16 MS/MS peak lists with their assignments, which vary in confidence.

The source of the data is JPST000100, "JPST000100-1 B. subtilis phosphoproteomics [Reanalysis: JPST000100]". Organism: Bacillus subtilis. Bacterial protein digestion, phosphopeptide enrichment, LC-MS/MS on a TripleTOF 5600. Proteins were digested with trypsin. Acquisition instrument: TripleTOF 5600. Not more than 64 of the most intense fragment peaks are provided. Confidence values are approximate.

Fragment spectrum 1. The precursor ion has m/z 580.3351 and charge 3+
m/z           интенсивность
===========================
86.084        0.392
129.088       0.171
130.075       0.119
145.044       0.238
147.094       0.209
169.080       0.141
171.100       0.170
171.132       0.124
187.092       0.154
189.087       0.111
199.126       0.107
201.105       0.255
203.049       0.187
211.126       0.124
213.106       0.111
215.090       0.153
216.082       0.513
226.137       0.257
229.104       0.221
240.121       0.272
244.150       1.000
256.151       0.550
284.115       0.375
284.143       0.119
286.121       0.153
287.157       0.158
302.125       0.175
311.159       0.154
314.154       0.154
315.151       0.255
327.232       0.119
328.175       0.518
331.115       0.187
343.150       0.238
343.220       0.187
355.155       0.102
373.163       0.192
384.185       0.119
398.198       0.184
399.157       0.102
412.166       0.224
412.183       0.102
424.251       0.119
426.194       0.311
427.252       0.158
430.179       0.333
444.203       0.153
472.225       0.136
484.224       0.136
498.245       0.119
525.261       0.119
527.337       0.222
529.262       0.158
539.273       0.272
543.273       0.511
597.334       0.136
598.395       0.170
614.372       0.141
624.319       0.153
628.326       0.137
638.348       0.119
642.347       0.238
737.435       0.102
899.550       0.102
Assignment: SGAVDIVVVDSVAALVPK
Posterior probability: 60%
Other candidates: anything else (40%)
Annotation:
mz,ion
543.273,b6
642.347,b7
598.395,y6
525.261,b6-H2O
412.183,b5-H2O

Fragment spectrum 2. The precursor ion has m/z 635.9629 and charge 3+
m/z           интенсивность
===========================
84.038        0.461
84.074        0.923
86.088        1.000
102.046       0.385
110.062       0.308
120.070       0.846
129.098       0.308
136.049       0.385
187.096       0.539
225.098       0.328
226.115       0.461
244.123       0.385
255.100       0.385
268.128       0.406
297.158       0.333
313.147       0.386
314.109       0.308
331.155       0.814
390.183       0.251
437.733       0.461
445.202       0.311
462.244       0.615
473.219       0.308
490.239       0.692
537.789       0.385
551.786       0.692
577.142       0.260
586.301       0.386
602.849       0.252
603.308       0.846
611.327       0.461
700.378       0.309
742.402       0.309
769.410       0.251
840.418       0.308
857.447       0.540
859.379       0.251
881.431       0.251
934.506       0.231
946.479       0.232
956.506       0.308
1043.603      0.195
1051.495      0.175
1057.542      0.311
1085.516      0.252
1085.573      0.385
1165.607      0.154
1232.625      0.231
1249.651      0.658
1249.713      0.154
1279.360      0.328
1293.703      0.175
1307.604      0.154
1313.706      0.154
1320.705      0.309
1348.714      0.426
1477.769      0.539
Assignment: REGFIRDVEFVEDS(+79.97)K
Posterior probability: 99%
Annotation:
mz,ion
603.308,prec-H3PO4³⁺
331.155,y3-H3PO4
490.239,b4
551.786,b9²⁺
1249.651,b10
857.447,b7-NH3
1477.769,b12
437.733,b7²⁺
1348.714,b11
586.301,b5-NH3
742.402,b6-NH3
1320.705,a11
314.109,y2
473.219,b4-NH3
956.506,b8-NH3
1085.516,b9-NH3
1232.625,b10-NH3

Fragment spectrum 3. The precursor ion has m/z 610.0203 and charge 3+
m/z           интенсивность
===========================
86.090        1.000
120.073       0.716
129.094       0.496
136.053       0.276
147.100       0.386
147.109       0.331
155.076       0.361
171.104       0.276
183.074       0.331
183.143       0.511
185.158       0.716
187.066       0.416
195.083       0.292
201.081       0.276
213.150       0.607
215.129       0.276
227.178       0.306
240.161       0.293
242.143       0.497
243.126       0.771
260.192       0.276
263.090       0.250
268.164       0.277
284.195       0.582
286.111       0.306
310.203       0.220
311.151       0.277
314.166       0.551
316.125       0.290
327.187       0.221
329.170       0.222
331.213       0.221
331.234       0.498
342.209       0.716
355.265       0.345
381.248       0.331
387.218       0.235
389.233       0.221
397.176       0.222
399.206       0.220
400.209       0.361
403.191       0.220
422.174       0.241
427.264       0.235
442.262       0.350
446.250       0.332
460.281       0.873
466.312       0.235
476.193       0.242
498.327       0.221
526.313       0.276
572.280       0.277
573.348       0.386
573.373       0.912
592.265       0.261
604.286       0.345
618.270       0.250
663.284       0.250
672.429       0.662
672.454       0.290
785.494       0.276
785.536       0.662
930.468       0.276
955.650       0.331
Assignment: AAVFGC(+57.02)GPIGLLVIEALK
Posterior probability: 90%
Annotation:
mz,ion
460.281,y4
672.429,y6
331.234,y3
442.262,y4-H2O
260.192,y2
930.468,b10
663.284,b7

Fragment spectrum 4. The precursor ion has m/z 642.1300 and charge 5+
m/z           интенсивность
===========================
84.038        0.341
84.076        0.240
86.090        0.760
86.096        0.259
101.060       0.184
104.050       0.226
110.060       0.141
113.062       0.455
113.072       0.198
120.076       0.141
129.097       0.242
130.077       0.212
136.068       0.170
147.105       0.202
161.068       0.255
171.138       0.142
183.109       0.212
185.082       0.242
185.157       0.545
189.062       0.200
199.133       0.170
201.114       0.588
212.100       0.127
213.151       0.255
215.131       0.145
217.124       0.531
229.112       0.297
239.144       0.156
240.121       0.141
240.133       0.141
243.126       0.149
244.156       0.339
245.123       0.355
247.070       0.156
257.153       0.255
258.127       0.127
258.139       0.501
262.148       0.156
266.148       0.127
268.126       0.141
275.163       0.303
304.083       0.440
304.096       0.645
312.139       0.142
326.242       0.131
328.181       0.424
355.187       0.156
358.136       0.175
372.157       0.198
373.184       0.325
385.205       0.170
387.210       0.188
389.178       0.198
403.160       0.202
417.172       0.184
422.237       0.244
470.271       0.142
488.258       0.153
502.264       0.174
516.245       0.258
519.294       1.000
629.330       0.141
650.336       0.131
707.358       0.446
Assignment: GMDIVIVTTANTDEEARELLTQVGMPFQK
Posterior probability: 90%
Annotation:
mz,ion
519.294,y4
304.096,b3
707.358,y6
86.096,imm(L/I)
516.245,b5
422.237,y3
104.050,imm(M)
502.264,y4-NH3
488.258,a5
470.271,internal-AREL
629.330,b6
326.242,internal-IVI
650.336,y5

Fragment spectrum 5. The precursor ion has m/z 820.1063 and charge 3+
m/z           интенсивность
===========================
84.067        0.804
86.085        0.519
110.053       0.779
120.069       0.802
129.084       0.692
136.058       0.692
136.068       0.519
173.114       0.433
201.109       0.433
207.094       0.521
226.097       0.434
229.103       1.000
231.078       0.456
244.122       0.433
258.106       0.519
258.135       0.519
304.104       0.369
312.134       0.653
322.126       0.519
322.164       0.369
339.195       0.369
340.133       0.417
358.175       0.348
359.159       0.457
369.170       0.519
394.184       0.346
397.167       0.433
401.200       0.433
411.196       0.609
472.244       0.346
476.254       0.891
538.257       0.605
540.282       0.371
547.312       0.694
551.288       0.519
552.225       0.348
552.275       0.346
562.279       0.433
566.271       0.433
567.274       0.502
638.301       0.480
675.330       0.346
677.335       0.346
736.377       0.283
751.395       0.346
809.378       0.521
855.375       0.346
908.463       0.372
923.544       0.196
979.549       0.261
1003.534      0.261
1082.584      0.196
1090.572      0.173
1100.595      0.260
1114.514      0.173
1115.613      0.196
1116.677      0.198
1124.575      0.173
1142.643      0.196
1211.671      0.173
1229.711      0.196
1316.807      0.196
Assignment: DKLDAEHVAYSLLVEEVASIEK
Posterior probability: 90%
Annotation:
mz,ion
547.312,y5
809.378,b7
908.463,b8
472.244,b4
1003.534,y9
1229.711,y11

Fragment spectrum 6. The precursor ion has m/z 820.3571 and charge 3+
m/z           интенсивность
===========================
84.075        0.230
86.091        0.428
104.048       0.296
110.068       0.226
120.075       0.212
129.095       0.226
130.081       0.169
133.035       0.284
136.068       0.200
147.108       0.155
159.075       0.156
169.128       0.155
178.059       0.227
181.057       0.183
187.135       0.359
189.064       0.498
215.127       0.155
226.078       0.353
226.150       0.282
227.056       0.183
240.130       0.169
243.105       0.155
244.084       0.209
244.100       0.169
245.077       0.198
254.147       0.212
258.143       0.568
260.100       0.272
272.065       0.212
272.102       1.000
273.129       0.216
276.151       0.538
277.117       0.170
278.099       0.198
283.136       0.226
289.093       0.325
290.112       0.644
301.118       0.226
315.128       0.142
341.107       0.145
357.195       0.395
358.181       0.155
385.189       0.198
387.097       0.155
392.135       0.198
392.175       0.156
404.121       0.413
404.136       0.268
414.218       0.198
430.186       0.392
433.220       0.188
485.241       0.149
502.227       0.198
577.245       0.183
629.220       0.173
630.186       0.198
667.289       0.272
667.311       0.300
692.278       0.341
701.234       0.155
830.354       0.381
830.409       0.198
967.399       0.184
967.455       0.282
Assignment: MGTIVC(+57.02)QDC(+57.02)NEAIHYFEDEK
Posterior probability: 90%
Annotation:
mz,ion
272.102,b3-H2O
290.112,b3
258.143,y2-H2O
276.151,y2
189.064,b2
830.354,y6
667.289,y5
110.068,imm(H)
385.189,b4-H2O
967.399,y7
147.108,y1
485.241,internal-AIHY

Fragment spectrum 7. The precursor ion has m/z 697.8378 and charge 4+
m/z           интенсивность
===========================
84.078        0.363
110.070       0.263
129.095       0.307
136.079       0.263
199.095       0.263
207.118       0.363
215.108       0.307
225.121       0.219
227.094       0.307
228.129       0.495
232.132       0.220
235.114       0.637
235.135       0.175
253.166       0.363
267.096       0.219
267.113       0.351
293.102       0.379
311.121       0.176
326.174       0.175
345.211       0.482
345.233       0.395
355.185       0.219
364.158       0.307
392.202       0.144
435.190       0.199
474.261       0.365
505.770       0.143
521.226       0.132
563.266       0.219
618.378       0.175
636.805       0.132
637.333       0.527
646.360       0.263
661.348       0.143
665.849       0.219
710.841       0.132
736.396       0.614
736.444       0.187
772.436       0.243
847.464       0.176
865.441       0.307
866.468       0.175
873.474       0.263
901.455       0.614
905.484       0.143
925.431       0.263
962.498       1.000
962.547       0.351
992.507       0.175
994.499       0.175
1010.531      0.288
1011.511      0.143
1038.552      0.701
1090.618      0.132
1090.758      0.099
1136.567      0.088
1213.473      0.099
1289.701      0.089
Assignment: LNVYRGS(+79.97)EHPHEAQKPEVYELRG
Posterior probability: 85%
Other candidates: anything else (15%)
Annotation:
mz,ion
962.498,y8
736.396,y6
901.455,b8-H3PO4
637.333,y5
474.261,y4
865.441,y7
110.070,imm(H)
136.079,imm(Y)
646.360,b5
994.499,y17-H3PO4²⁺
521.226,internal-EVYE
636.805,b11-H3PO4²⁺
1289.701,y11

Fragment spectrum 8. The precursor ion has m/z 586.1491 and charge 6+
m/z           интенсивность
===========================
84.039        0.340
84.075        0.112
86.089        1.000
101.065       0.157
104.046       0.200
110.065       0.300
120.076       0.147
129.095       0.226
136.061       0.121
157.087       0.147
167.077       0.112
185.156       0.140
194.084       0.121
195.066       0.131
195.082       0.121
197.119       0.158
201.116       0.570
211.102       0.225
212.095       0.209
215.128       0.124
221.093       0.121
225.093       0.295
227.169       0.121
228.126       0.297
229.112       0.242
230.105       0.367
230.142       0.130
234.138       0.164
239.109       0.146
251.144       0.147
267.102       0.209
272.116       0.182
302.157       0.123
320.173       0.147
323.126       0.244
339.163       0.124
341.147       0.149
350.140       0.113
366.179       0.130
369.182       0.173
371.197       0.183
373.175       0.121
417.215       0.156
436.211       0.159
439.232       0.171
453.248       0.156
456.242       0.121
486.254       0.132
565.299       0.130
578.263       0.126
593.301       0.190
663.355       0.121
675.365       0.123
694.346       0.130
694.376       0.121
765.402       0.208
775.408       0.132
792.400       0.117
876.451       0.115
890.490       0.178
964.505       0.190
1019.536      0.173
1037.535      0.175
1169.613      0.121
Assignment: VQVEHTITEMITGVDIVQTQILVAQGHSLHSK
Posterior probability: 60%
Other candidates: anything else (40%)
Annotation:
mz,ion
211.102,b2-NH3
765.402,y7
593.301,b5
964.505,y9
371.197,y3
890.490,b8-H2O
1037.535,b9
1019.536,y28³⁺
234.138,y4-NH3²⁺
694.346,b6
339.163,b6-NH3²⁺
456.242,b4

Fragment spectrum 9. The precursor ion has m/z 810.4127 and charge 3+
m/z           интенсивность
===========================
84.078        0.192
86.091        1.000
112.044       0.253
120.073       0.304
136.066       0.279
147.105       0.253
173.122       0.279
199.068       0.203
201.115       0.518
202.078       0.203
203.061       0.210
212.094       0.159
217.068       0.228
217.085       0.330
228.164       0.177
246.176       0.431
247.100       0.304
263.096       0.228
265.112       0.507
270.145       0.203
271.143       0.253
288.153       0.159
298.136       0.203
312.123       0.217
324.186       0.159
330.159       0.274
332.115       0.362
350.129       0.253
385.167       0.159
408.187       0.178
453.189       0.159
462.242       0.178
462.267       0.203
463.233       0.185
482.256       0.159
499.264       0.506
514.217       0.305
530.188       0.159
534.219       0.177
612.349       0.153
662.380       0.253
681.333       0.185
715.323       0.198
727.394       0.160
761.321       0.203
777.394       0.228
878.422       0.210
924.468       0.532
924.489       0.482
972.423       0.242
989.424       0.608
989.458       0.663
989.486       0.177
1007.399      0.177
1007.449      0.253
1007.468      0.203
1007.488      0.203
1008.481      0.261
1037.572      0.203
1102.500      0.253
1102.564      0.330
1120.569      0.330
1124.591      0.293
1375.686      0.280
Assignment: no confident match

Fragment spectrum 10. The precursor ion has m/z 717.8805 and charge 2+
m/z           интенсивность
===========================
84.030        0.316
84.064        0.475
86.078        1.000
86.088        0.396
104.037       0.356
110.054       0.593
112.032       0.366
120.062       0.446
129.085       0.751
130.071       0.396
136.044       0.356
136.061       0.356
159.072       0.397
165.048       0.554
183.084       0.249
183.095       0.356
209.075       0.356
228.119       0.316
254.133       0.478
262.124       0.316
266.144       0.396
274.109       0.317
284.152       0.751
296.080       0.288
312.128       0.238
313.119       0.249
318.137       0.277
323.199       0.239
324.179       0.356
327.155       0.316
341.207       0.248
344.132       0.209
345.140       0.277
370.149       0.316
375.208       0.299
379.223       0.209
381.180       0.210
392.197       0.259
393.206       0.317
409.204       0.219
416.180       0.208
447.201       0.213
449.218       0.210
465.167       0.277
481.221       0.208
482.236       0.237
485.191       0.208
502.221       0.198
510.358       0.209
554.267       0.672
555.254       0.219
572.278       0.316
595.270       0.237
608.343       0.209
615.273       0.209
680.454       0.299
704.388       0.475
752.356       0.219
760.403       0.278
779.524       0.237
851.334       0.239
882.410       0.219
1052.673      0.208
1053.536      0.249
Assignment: not identified

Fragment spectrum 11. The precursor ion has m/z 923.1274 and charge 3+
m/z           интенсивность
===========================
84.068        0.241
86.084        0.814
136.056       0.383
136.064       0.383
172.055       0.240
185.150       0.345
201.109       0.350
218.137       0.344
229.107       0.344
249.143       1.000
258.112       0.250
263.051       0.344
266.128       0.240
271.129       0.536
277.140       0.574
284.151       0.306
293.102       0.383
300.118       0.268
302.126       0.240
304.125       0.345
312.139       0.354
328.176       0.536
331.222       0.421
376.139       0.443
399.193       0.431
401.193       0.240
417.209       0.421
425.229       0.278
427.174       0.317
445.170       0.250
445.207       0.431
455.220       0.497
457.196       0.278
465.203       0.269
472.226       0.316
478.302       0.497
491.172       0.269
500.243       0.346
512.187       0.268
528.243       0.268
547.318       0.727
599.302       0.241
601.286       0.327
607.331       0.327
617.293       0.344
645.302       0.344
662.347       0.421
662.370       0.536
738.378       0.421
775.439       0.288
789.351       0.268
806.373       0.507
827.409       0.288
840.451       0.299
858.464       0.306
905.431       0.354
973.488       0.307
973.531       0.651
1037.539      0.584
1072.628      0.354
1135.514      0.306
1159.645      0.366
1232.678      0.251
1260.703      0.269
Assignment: IYETGANGVVIDLTSVDM(+15.99)IDS(+79.97)FIAK
Posterior probability: 90%
Annotation:
mz,ion
547.318,y5-H3PO4
806.373,b8
478.302,y4
662.347,y6-H3PO4
905.431,b9
617.293,b6-H2O
645.302,y5
775.439,y7-H3PO4
789.351,b8-NH3

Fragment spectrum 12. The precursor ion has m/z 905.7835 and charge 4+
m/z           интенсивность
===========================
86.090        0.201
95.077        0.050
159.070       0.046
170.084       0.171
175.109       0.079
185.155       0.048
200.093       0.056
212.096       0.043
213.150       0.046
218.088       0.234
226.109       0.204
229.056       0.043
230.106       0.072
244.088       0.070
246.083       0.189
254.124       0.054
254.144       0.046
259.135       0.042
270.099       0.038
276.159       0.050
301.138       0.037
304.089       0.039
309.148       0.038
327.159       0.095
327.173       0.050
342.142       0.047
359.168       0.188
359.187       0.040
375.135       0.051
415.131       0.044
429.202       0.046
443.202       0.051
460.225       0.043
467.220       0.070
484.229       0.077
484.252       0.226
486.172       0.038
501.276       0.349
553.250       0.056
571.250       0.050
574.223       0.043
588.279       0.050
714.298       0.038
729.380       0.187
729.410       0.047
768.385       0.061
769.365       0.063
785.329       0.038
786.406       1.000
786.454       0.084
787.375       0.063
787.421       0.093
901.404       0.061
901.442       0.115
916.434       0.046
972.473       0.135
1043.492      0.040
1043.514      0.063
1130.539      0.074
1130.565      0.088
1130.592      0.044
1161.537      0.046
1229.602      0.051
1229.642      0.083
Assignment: no reliable match

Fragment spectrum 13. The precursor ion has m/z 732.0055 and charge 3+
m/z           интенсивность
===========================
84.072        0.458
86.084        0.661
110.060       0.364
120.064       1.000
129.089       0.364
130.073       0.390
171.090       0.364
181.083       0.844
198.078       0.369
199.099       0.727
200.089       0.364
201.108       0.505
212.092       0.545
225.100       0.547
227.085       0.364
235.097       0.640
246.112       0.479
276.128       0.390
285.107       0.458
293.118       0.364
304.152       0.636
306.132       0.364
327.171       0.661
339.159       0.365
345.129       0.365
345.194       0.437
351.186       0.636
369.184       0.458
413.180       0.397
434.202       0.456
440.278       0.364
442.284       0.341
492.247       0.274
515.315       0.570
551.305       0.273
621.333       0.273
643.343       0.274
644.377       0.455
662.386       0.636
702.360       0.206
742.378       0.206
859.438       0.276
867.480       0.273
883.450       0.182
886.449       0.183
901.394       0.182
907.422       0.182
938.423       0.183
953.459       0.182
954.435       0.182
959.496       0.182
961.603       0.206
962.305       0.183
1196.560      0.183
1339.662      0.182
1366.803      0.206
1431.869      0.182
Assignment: unassigned

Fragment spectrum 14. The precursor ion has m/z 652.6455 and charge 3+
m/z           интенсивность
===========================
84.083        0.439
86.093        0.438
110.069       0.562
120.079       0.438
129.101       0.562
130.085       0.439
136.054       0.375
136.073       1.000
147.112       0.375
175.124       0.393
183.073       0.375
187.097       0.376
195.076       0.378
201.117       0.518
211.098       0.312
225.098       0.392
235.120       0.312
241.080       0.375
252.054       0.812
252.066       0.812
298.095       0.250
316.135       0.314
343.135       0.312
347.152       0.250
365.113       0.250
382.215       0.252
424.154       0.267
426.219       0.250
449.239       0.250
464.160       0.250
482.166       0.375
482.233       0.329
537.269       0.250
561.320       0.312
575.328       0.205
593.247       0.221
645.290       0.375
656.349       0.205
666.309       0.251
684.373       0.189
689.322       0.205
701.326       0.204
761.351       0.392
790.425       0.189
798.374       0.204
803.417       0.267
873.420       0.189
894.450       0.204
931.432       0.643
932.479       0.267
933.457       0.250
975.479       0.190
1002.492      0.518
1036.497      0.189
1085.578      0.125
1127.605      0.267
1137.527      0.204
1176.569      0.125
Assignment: not identified

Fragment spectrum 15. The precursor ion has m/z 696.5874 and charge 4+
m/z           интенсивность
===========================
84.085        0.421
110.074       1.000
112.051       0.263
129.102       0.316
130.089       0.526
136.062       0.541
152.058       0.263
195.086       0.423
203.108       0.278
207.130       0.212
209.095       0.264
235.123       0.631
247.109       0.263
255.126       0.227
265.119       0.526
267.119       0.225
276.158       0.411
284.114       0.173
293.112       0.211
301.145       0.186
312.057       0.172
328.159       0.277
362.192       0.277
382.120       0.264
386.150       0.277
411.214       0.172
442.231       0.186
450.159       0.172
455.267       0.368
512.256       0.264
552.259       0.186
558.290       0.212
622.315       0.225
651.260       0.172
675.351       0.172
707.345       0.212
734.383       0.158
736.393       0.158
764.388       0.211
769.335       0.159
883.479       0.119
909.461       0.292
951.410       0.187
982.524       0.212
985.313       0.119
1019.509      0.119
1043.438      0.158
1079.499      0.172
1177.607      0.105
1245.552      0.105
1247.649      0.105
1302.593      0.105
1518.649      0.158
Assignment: EYVGHGVGQDLHEDPQIPHYGPPNK
Posterior probability: 60%
Other candidates: anything else (40%)
Annotation:
mz,ion
265.119,a2
455.267,y4
129.102,y1-H2O
909.461,y8
293.112,b2
675.351,y6
1518.649,b14-H2O
1247.649,y11

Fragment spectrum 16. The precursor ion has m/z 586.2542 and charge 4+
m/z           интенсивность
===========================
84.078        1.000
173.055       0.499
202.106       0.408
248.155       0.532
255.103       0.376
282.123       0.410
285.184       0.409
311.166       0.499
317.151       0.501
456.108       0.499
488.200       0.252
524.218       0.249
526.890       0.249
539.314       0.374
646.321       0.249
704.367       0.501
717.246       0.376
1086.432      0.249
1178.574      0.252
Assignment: none found